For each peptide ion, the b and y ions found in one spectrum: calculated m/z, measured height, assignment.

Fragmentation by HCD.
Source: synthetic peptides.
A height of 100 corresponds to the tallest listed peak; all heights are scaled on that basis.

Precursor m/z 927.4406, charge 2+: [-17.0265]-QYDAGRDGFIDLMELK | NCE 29
{147.113, 42} [y1]; {260.197, 63} [y2]; {389.239, 26} [y3]; {390.130, 10} [b3];
{461.167, 10} [b4]; {520.280, 14} [y4]; {611.262, 12} [b11(2+)]; {633.364, 53} [y5];
{667.804, 11} [b12(2+)]; {732.879, 59} [y13(2+)]; {748.391, 16} [y6]; {789.316, 28} [b7];
{1065.565, 18} [y9]; {1106.490, 12} [b10]; {1221.517, 100} [b11]; {1334.601, 45} [b12];
{1465.642, 28} [b13]; {1594.684, 62} [b14]; {1707.768, 15} [b15]

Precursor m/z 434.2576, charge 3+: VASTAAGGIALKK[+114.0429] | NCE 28
{171.113, 59} [b2]; {258.145, 7} [b3]; {261.156, 18} [y1]; {287.190, 7} [y4(2+)];
{343.732, 6} [y5(2+)]; {359.193, 1} [b4]; {372.242, 6} [y6(2+)]; {389.251, 34} [y2];
{400.753, 5} [y7(2+)]; {430.230, 6} [b5]; {436.272, 7} [y8(2+)]; {471.790, 7} [y9(2+)];
{501.267, 2} [b6]; {502.335, 35} [y3]; {522.314, 2} [y10(2+)]; {558.288, 5} [b7];
{565.830, 6} [y11(2+)]; {573.372, 100} [y4]; {601.349, 4} [y12(2+)]; {615.310, 10} [b8];
{686.456, 21} [y5]; {728.394, 2} [b9]; {743.477, 27} [y6]; {800.499, 58} [y7];
{871.536, 30} [y8]; {942.573, 12} [y9]

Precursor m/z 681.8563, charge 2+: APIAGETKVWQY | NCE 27
{169.097, 90} [b2]; {182.081, 16} [y1]; {282.181, 75} [b3]; {310.140, 22} [y2];
{353.218, 54} [b4]; {410.240, 8} [b5]; {496.219, 14} [y3]; {527.290, 4} [b10(2+)];
{539.282, 13} [b6]; {591.319, 23} [b11(2+)]; {595.287, 3} [y4]; {597.811, 2} [y10(2+)];
{640.330, 8} [b7]; {646.338, 58} [y11(2+)]; {723.382, 10} [y5]; {768.425, 11} [b8];
{824.430, 23} [y6]; {867.493, 33} [b9]; {953.473, 11} [y7]; {1010.494, 74} [y8];
{1053.573, 27} [b10]; {1081.531, 100} [y9]; {1181.631, 5} [b11]; {1194.615, 35} [y10];
{1291.668, 1} [y11]

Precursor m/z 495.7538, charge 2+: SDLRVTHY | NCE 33
{182.081, 28} [y1]; {203.066, 8} [b2]; {319.140, 30} [y2]; {336.687, 2} [b6(2+)];
{338.182, 3} [y5(2+)]; {394.724, 100} [y6(2+)]; {405.217, 24} [b7(2+)]; {420.188, 5} [y3];
{452.238, 2} [y7(2+)]; {472.251, 17} [b4]; {519.256, 5} [y4]; {571.320, 14} [b5];
{672.367, 90} [b6]; {675.357, 5} [y5]; {788.441, 7} [y6]; {809.426, 21} [b7];
{903.468, 2} [y7]

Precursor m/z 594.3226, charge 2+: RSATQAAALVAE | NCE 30
{148.060, 26} [y1]; {219.098, 51} [y2]; {308.164, 7} [b6(2+)]; {318.166, 7} [y3];
{343.683, 37} [b7(2+)]; {379.201, 74} [b8(2+)]; {431.250, 2} [y4]; {435.743, 37} [b9(2+)];
{485.277, 10} [b10(2+)]; {544.284, 3} [b5]; {615.321, 6} [b6]; {686.358, 17} [b7];
{757.395, 83} [b8]; {870.479, 100} [b9]; {969.548, 46} [b10]; {1040.585, 8} [b11]

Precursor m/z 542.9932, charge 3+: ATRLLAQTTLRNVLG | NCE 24
{173.092, 9} [b2]; {189.123, 9} [y2]; {313.703, 1} [b6(2+)]; {377.732, 4} [b7(2+)];
{428.256, 3} [b8(2+)]; {478.780, 1} [b9(2+)]; {555.361, 3} [b5]; {558.336, 3} [y5];
{613.372, 1} [b11(2+)]; {626.398, 5} [b6]; {670.394, 32} [b12(2+)]; {671.420, 9} [y6];
{719.928, 100} [b13(2+)]; {754.457, 5} [b7]; {772.468, 6} [y7]; {776.470, 5} [b14(2+)];
{855.505, 2} [b8]; {873.515, 6} [y8]

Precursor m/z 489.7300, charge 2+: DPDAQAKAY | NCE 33
{182.081, 100} [y1]; {213.087, 60} [b2]; {253.118, 25} [y2]; {328.114, 66} [b3];
{381.213, 30} [y3]; {399.151, 28} [b4]; {432.217, 42} [y8(2+)]; {452.250, 40} [y4];
{527.210, 9} [b5]; {580.309, 15} [y5]; {598.247, 15} [b6]; {651.346, 24} [y6];
{766.373, 28} [y7]; {797.379, 16} [b8]

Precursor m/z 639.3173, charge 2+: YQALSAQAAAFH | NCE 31
{156.077, 28} [y1]; {292.129, 100} [b2]; {303.145, 20} [y2]; {363.166, 68} [b3];
{374.182, 19} [y3]; {445.219, 15} [y4]; {476.250, 3} [b4]; {516.257, 15} [y5];
{563.282, 2} [b5]; {644.315, 8} [y6]; {715.352, 16} [y7]; {802.384, 43} [y8];
{915.468, 23} [y9]; {986.505, 55} [y10]

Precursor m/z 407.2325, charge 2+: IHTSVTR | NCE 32
{175.119, 23} [y1]; {251.150, 46} [b2]; {276.167, 2} [y2]; {350.690, 43} [y6(2+)];
{352.198, 2} [b3]; {375.235, 4} [y3]; {462.267, 28} [y4]; {563.315, 100} [y5];
{700.374, 10} [y6]

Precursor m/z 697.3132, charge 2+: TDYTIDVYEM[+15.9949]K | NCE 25
{147.113, 4} [y1]; {217.082, 55} [b2]; {294.148, 15} [y2]; {380.145, 32} [b3];
{423.191, 13} [y3]; {457.220, 2} [y7(2+)]; {481.193, 30} [b4]; {507.744, 2} [y8(2+)];
{586.254, 43} [y4]; {589.276, 27} [y9(2+)]; {594.277, 6} [b5]; {685.323, 24} [y5];
{709.304, 7} [b6]; {800.349, 100} [y6]; {808.372, 4} [b7]; {913.434, 70} [y7];
{971.436, 2} [b8]; {1014.481, 67} [y8]; {1177.545, 40} [y9]; {1292.572, 4} [y10]

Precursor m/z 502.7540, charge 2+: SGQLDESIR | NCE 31
{145.061, 28} [b2]; {175.119, 15} [y1]; {273.119, 48} [b3]; {288.203, 6} [y2];
{310.156, 3} [y5(2+)]; {366.698, 1} [y6(2+)]; {375.235, 28} [y3]; {386.203, 6} [b4];
{430.727, 3} [y7(2+)]; {501.230, 1} [b5]; {504.278, 40} [y4]; {619.305, 100} [y5];
{732.389, 94} [y6]; {860.447, 8} [y7]; {917.469, 3} [y8]

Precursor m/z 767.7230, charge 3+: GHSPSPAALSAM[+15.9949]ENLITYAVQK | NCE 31
{147.113, 21} [y1]; {195.088, 40} [b2]; {275.171, 30} [y2]; {282.120, 33} [b3];
{353.169, 29} [b8(2+)]; {374.240, 33} [y3]; {409.711, 14} [b9(2+)]; {445.277, 43} [y4];
{453.227, 5} [b10(2+)]; {466.204, 12} [b5]; {562.264, 5} [b12(2+)]; {608.340, 35} [y5];
{626.785, 5} [b13(2+)]; {634.294, 33} [b7]; {683.806, 6} [b14(2+)]; {705.331, 67} [b8];
{709.388, 100} [y6]; {740.348, 28} [b15(2+)]; {818.416, 40} [b9]; {822.472, 94} [y7];
{905.448, 20} [b10]; {935.556, 25} [y8]; {976.485, 20} [b11]; {1049.599, 33} [y9];
{1123.520, 6} [b12]; {1178.642, 26} [y10]; {1325.677, 13} [y11]; {1483.746, 5} [y13]

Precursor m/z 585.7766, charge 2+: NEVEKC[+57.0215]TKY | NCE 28
{182.081, 65} [y1]; {244.093, 100} [b2]; {310.176, 18} [y2]; {343.161, 45} [b3];
{464.234, 37} [y7(2+)]; {472.204, 13} [b4]; {495.240, 35} [b8(2+)]; {528.755, 23} [y8(2+)];
{571.254, 16} [y4]; {699.349, 31} [y5]; {828.392, 65} [y6]; {861.377, 30} [b7];
{927.460, 91} [y7]; {989.472, 9} [b8]